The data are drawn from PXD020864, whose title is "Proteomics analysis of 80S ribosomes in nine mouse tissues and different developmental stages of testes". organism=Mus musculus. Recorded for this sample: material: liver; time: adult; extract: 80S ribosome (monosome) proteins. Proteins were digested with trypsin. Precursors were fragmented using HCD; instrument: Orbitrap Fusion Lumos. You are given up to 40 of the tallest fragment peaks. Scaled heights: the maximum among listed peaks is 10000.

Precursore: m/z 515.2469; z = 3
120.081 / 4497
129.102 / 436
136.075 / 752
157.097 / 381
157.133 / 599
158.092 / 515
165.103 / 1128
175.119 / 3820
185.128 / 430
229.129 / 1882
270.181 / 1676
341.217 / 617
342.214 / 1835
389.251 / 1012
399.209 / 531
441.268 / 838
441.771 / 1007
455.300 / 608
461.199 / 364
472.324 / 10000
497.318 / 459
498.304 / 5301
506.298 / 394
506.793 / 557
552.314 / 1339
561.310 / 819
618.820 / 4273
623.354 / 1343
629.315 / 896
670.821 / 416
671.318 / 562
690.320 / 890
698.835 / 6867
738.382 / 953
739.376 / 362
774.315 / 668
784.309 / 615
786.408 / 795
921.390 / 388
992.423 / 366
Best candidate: FC[Carbamidomethyl]DRVQDAYTLR
Match confidence: near certain
Not ruled out: none in contention
Mods: carbamidomethylation on C2 | Formula: C66H102N20O21S | Mass error: -3.9 ppm | From protein: Histidine ammonia-lyase (Hal, P35492) | Position in protein: 387-398 | Protein's organism: Mus musculus | Neutral mass: 1542.719 Da | Stretches of unproven order: R4-Q6, T10-L11
Identified fragments: 120.081 (Imm-F) | 136.075 (Imm-Y) | 158.092 (y1-17) | 175.119 (y1) | 389.251 (y3) | 461.199 (b7^2) | 552.314 (y4) | 561.310 (y9^2) | 618.820 (y10^2) | 623.354 (y5) | 690.320 (y11-17^2) | 698.835 (y11^2) | 738.382 (y6) | 921.390 (b7) | 992.423 (b8)